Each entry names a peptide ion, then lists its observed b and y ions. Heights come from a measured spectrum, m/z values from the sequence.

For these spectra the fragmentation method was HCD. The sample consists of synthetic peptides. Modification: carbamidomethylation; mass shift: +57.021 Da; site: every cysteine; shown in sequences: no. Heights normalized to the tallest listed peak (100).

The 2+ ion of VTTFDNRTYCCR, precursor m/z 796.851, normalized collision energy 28
515.221; 100.0 [y7++]
759.291; 9.0 [y5]
175.119; 6.0 [y1]
201.123; 4.0 [b2]
458.200; 4.0 [y6++]
335.150; 3.0 [y2]
495.180; 3.0 [y3]
658.244; 3.0 [y4]
696.793; 3.0 [y10++]
747.317; 3.0 [y11++]
834.410; 3.0 [b7]
1098.521; 3.0 [b9]
1418.583; 3.0 [b11]
646.269; 2.0 [y9++]
1258.552; 2.0 [b10]

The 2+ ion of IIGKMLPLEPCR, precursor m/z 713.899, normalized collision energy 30
771.382; 100.0 [y6]
1015.506; 39.0 [y8]
884.466; 33.0 [y7]
656.416; 23.0 [b6]
432.202; 20.0 [y3]
543.332; 19.0 [b5]
1200.623; 19.0 [y10]
600.815; 16.0 [y10++]
227.175; 10.0 [b2]
175.119; 8.0 [y1]
412.292; 7.0 [b4]
572.304; 5.0 [y9++]
657.357; 5.0 [y11++]
284.197; 2.0 [b3]
561.245; 2.0 [y4]
674.329; 2.0 [y5]

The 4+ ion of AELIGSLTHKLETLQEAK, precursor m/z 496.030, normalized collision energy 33
777.928; 100.0 [y14++]
201.087; 61.0 [b2]
218.150; 24.0 [y2]
931.509; 23.0 [y8]
598.835; 21.0 [y10++]
649.359; 20.0 [y11++]
834.470; 19.0 [y15++]
147.113; 14.0 [y1]
1059.604; 14.0 [y9]
689.383; 13.0 [y6]
475.251; 12.0 [y4]
518.954; 12.0 [y14+++]
749.417; 12.0 [y13++]
818.425; 12.0 [y7]
314.171; 11.0 [b3]
347.193; 8.0 [y3]
588.335; 8.0 [y5]
705.901; 8.0 [y12++]
1196.663; 6.0 [y10]
530.306; 3.0 [y9++]
556.649; 3.0 [y15+++]
1297.711; 2.0 [y11]
697.388; 1.0 [b13++]

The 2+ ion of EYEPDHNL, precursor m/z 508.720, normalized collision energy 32
595.283; 100.0 [y5]
383.204; 35.7 [y3]
298.145; 25.7 [y5++]
293.113; 15.7 [b2]
498.231; 15.7 [y4]
724.326; 11.4 [y6]
132.102; 8.6 [y1]
246.145; 4.3 [y2]

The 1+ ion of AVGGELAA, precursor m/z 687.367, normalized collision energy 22
598.320; 100.0 [b7]
527.282; 58.0 [b6]
414.198; 17.0 [b5]
517.262; 13.0 [y6]
403.219; 2.0 [y4]
460.240; 2.0 [y5]
274.176; 1.0 [y3]

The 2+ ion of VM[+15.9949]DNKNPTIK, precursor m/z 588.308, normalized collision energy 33
929.505; 100.0 [y8]
147.113; 82.9 [y1]
458.297; 81.7 [y4]
538.774; 80.5 [y9++]
718.319; 39.0 [b6]
247.111; 37.8 [b2]
260.197; 34.2 [y2]
572.340; 32.9 [y5]
407.743; 23.2 [y7++]
916.419; 21.9 [b8]
465.256; 19.5 [y8++]
814.478; 19.5 [y7]
700.435; 18.3 [y6]
361.245; 12.2 [y3]
604.276; 9.8 [b5]
362.138; 8.5 [b3]

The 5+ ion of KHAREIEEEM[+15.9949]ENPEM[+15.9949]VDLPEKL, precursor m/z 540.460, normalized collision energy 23
486.292; 100.0 [y4]
756.841; 43.0 [b12++]
243.650; 35.0 [y4++]
593.805; 31.0 [y10++]
629.273; 30.0 [b15+++]
599.376; 22.0 [y5]
504.896; 19.0 [b12+++]
561.781; 19.0 [b9++]
635.298; 18.0 [b10++]
700.638; 16.0 [b17+++]
699.820; 14.0 [b11++]
869.889; 14.0 [b14++]
260.197; 12.0 [y2]
423.868; 11.0 [b10+++]
580.262; 11.0 [b14+++]
714.403; 9.0 [y6]
943.406; 9.0 [b15++]
466.882; 8.0 [b11+++]
389.239; 6.0 [y3]
300.192; 5.0 [y5++]
497.259; 5.0 [b8++]
132.102; 4.0 [y1]
537.247; 3.0 [b13+++]
650.826; 3.0 [y11++]
662.296; 3.0 [b16+++]
1050.454; 3.0 [b17++]
374.856; 2.0 [b9+++]
432.738; 2.0 [b7++]
813.472; 2.0 [y7]
480.757; 1.0 [y8++]
805.367; 1.0 [b13++]
960.507; 1.0 [y8]

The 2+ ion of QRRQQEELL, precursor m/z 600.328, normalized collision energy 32
478.239; 100.0 [b7++]
534.781; 49.0 [b8++]
413.718; 32.0 [b6++]
245.186; 20.0 [y2]
132.102; 13.0 [y1]
285.167; 13.0 [b2]
915.489; 11.0 [y7]
349.196; 8.0 [b5++]
441.268; 7.0 [b3]
569.327; 4.0 [b4]

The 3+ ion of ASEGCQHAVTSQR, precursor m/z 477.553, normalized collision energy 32
572.270; 100.0 [y10++]
636.791; 62.0 [y11++]
680.307; 59.0 [y12++]
661.363; 47.0 [y6]
491.257; 43.0 [y4]
590.326; 42.0 [y5]
798.422; 35.0 [y7]
159.076; 23.0 [b2]
390.210; 18.0 [y3]
399.714; 18.0 [y7++]
175.119; 13.0 [y1]
926.480; 13.0 [y8]
543.759; 12.0 [y9++]

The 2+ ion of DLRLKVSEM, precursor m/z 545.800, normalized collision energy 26
488.286; 100.0 [y8++]
471.274; 39.0 [b8++]
725.467; 26.0 [b6]
626.398; 14.0 [b5]
366.133; 13.0 [y3]
812.499; 13.0 [b7]
150.058; 10.0 [y1]
941.541; 9.0 [b8]
385.219; 5.0 [b3]
279.101; 4.0 [y2]
465.201; 4.0 [y4]
706.380; 4.0 [y6]
406.753; 3.0 [b7++]
498.303; 3.0 [b4]

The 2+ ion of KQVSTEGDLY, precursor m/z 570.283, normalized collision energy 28
845.400; 100.0 [b8]
182.081; 90.0 [y1]
958.484; 53.0 [b9]
356.229; 21.0 [b3]
295.165; 20.0 [y2]
673.352; 10.0 [b6]
423.204; 8.0 [b8++]
544.309; 6.0 [b5]
443.261; 5.0 [b4]
730.373; 5.0 [b7]
257.161; 3.0 [b2]
337.179; 2.0 [b6++]
479.746; 2.0 [b9++]
365.690; 1.0 [b7++]
784.336; 1.0 [y7]

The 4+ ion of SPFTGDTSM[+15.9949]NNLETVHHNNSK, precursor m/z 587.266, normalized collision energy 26
703.842; 100.0 [y12++]
589.799; 71.4 [y10++]
533.257; 51.4 [y9++]
646.821; 45.7 [y11++]
777.360; 34.3 [y13++]
518.576; 22.9 [y13+++]
581.269; 20.0 [y15+++]
605.257; 20.0 [b6]
547.586; 17.1 [y14+++]
706.304; 17.1 [b7]
185.092; 14.3 [b2]
468.736; 14.3 [y8++]
736.349; 14.3 [y6]
433.208; 11.4 [b4]
368.678; 8.6 [y6++]
793.336; 8.6 [b8]
820.876; 8.6 [y14++]
957.424; 8.6 [y17++]
147.113; 5.7 [y1]
332.160; 5.7 [b3]
599.290; 5.7 [y5]
462.231; 2.9 [y4]
721.324; 2.9 [y19+++]
1054.415; 2.9 [b10]

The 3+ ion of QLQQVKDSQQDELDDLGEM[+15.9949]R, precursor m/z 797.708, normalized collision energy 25
851.356; 100.0 [y7]
508.218; 67.4 [y4]
964.440; 47.7 [y8]
736.329; 39.5 [y6]
1075.487; 37.2 [y18++]
621.302; 33.7 [y5]
1208.510; 30.2 [y10]
897.894; 27.9 [y15++]
242.150; 22.1 [b2]
714.342; 22.1 [b12++]
1093.483; 20.9 [y9]
370.208; 18.6 [b3]
947.428; 16.3 [y16++]
1011.458; 16.3 [y17++]
597.336; 15.1 [b5]
649.820; 15.1 [b11++]
770.884; 12.8 [b13++]
828.397; 12.8 [b14++]
885.911; 10.5 [b15++]
322.154; 9.3 [y2]
451.197; 9.3 [y3]
482.724; 9.3 [y8++]
592.307; 8.1 [b10++]
668.788; 8.1 [y11++]
1055.548; 8.1 [b9]
942.453; 7.0 [b16++]
1336.568; 7.0 [y11]
175.119; 5.8 [y1]
498.267; 5.8 [b4]
1132.029; 5.8 [y19++]
1035.485; 4.7 [b18++]
464.248; 3.5 [b8++]
528.278; 3.5 [b9++]
732.817; 3.5 [y12++]
840.457; 3.5 [b7]
927.489; 3.5 [b8]
970.963; 3.5 [b17++]
604.759; 2.3 [y10++]
833.847; 2.3 [y14++]
1298.634; 2.3 [b11]
1183.607; 1.2 [b10]

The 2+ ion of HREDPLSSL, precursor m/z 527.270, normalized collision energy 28
538.237; 100.0 [b4]
748.374; 90.0 [b6]
219.134; 88.0 [y2]
418.206; 86.0 [b7++]
374.690; 58.0 [b6++]
132.102; 52.0 [y1]
461.723; 48.0 [b8++]
835.406; 46.0 [b7]
516.303; 35.0 [y5]
306.166; 26.0 [y3]
318.148; 26.0 [b5++]
922.438; 19.0 [b8]
269.622; 15.0 [b4++]
635.290; 14.0 [b5]
110.071; 12.0 [imm. H]